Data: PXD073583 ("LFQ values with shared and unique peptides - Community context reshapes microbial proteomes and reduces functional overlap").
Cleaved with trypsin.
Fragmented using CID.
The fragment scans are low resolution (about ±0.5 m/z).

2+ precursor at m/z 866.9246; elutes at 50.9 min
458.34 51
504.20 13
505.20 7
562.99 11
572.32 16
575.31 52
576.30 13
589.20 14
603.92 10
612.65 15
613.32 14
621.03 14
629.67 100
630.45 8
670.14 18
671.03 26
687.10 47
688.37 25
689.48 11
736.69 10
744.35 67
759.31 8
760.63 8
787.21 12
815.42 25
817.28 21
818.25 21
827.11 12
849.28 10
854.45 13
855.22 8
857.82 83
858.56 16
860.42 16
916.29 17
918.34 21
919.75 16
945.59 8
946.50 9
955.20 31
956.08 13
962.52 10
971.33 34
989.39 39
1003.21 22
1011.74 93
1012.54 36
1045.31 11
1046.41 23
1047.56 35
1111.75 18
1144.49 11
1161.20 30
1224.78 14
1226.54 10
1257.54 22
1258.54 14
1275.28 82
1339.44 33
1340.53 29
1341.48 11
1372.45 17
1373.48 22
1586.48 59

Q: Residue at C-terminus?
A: K, that is, lysine.

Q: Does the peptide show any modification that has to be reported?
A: No reportable modification.

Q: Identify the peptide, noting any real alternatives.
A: AFAEAVVETAGDNPDVK
Match probability: 0.99
Also possible: none

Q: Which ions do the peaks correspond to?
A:
m/z 857.82: precursor-H2O(2+)
m/z 1275.28: b13
m/z 744.35: y7
m/z 1586.48: b16
m/z 458.34: y4
m/z 687.10: y6
m/z 989.39: b10
m/z 971.33: b10-H2O
m/z 1161.20: b12
m/z 688.37: b7
m/z 815.42: y8
m/z 1046.41: b11
m/z 1257.54: b13-H2O
m/z 918.34: b9
m/z 817.28: b8
m/z 670.14: b7-H2O or y6-NH3
m/z 916.29: y9
m/z 1372.45: b14
m/z 572.32: y5
m/z 1258.54: b13-H2O iso1
m/z 589.20: b6
m/z 1045.31: y10
m/z 1144.49: y11
m/z 689.48: b7 iso1
m/z 1226.54: y12-NH3